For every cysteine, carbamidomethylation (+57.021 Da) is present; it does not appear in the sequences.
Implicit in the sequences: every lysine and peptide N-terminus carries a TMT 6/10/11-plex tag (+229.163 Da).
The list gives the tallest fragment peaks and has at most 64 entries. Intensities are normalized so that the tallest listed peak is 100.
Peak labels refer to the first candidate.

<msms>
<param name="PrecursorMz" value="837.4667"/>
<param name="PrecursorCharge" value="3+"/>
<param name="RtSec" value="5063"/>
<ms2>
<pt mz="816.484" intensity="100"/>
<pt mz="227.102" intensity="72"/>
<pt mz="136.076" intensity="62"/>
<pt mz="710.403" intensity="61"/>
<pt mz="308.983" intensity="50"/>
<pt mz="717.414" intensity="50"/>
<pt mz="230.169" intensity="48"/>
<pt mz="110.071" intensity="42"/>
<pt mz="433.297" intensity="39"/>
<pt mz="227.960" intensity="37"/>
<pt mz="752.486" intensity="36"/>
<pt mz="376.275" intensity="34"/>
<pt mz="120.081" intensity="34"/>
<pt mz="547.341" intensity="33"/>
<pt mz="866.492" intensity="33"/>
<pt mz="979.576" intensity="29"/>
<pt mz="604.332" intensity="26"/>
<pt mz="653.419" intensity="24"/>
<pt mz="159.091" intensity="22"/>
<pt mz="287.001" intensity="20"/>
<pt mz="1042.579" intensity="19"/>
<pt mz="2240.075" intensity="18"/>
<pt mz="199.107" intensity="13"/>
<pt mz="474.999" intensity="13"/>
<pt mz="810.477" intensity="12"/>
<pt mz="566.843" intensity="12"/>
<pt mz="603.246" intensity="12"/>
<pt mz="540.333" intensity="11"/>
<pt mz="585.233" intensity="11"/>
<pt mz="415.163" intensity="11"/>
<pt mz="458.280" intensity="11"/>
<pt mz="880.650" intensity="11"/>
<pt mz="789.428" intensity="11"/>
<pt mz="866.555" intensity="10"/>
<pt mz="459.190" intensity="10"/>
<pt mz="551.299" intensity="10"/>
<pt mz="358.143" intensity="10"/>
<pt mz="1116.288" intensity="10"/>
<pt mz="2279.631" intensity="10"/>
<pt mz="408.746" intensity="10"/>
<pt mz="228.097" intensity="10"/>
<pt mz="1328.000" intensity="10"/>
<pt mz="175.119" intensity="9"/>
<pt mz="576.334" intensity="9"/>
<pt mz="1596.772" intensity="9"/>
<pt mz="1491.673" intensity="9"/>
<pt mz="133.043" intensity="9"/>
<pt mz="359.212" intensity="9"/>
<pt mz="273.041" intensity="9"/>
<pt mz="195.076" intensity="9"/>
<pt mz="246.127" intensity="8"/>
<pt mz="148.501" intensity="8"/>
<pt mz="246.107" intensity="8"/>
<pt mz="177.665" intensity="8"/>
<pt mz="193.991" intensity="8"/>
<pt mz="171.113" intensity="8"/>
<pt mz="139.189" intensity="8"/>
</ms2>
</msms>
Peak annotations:
| m/z | ion |
|---|---|
| 136.076 | immonium Y |
| 171.113 | internal IG |
| 199.107 | internal PE-CO |
| 227.102 | internal PE |
| 228.097 | internal TGS-H2O |
| 230.169 | intact tag |
| 246.107 | internal TGS |
| 358.143 | internal PEM |
| 376.275 | y1 |
| 433.297 | y2 |
| 459.190 | internal PEMT |
| 540.333 | b3-CH4SO |
| 547.341 | y3 |
| 576.334 | a3 |
| 603.246 | internal PEMTGS |
| 604.332 | b3 |
| 653.419 | b4-CH4SO |
| 710.403 | y4 |
| 717.414 | b4 |
| 752.486 | b5-CH4SO |
| 816.484 | b5 |
| 866.492 | y6 |
| 979.576 | y7 |
| 1042.579 | b7 |
Call: NM[+15.9949]IIVPEMTGSIIGVYNGK - near certain, 99%
Calculated mass: 2509.3690 Da
Precursor error: +3.7 ppm
Cleavages seen: 10 of 18
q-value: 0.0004
Protein: 40S ribosomal protein S15 (RpS15, Q7JZW2)
Residues whose order the peaks leave open: N1-I3, P6-E7, M8-I12, G14-V15

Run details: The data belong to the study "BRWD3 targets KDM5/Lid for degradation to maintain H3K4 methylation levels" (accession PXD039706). Origin (species): Drosophila melanogaster. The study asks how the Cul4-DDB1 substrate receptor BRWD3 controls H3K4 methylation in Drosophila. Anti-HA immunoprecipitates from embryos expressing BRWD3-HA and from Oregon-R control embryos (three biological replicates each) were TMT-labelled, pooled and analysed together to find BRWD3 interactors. Experimental condition: material: embryos; time: 18-24 h after egg laying; extract: anti-HA immunoprecipitation; mixed conditions: BRWD3-HA IP and Oregon-R control IP, 3 replicates each. Cleaved with trypsin. Data were collected with HCD fragmentation on Orbitrap Fusion.